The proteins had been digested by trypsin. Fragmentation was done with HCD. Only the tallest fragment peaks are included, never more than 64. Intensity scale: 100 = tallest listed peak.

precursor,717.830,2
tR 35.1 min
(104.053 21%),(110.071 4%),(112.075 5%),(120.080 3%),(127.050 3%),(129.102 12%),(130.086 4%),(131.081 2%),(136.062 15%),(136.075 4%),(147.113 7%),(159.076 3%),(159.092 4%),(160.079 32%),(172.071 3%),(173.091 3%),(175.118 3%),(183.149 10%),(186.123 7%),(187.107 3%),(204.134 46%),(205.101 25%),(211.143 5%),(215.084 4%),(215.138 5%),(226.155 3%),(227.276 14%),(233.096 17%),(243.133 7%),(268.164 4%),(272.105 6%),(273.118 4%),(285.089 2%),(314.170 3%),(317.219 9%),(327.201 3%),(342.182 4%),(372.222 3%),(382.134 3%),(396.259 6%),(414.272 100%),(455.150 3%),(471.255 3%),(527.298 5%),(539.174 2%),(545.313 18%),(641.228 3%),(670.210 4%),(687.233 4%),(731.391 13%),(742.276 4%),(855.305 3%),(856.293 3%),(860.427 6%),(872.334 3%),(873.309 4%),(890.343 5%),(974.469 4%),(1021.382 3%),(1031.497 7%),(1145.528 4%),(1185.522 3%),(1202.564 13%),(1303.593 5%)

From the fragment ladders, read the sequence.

The precursor m/z of 717.830 at charge 2+ translates to a neutral mass of 1433.645 Da.

y-ion series, C-terminus onward, starting at 19.018 (water plus a proton):
y1 147.113: +128.095 = K
y2 204.134: +57.021 = G
y3 317.219: +113.085 = L/I
y4 414.272: +97.053 = P
y5 545.313: +131.041 = M
y6 731.391: +186.078 = W
y7 860.427: +129.036 = E
y8 974.469: +114.042 = N
y9 1031.497: +57.028 = G
y10 1145.528: +114.031 = N
y11 1202.564: +57.036 = G
y12 1303.593: +101.029 = T
Going from the last y ion to the whole peptide (MH+): 131.06 = M

The b ions, taken from the N-terminus, build up from a proton (1.007):
b2 233.096: +232.089 = a gap that fits M + T (order open)
b? 890.343: +657.247 = residues left unassigned
b? 1021.382: +131.039 = M

The spectrum is assigned to MTGNGNEWMPIGK, calculated mass 1433.643 Da. The ladders do not distinguish L from I.

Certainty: 0.99
Identified fragments:
414.272 y4
204.134 y2
205.101 a2
104.053 immonium M
545.313 y5
233.096 b2
731.391 y6
1202.564 y11
129.102 y1-H2O
183.149 internal-PI-CO
317.219 y3
1031.497 y9
147.113 y1
186.123 y2-H2O
396.259 y4-H2O
272.105 b3-H2O
860.427 y7
1303.593 y12
211.143 internal-PI
890.343 b8
1145.528 y10
873.309 b8-NH3
159.092 immonium W
268.164 internal-PIG
687.233 b7-NH3
974.469 y8
130.086 y1-NH3
215.084 b2-H2O
273.118 internal-TGN
342.182 internal-MPI
1185.522 y11-NH3
172.071 internal-GN
159.076 internal-TG
872.334 b8-H2O
187.107 y2-NH3
1021.382 b9
131.081 internal-TG-CO